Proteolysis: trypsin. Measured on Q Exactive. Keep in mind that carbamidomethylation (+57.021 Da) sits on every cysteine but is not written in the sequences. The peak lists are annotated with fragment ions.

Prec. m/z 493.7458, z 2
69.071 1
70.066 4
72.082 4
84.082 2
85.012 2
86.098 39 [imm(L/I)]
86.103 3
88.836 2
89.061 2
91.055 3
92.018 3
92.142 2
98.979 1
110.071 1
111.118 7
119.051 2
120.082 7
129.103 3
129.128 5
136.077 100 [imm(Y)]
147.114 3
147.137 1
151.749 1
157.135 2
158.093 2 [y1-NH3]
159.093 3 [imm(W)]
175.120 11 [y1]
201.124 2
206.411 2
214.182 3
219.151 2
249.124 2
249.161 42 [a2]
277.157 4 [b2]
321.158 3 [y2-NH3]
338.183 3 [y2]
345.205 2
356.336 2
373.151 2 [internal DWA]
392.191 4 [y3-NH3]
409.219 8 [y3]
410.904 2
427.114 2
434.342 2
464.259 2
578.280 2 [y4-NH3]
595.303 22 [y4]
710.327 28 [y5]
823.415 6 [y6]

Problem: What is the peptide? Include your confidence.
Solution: YLDWAYR (0.99)

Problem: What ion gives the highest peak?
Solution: The ion imm(Y) accounts for m/z 136.077: the immonium ion of tyrosine.

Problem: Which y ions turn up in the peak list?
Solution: y1, y2, y3, y4, y5 and y6.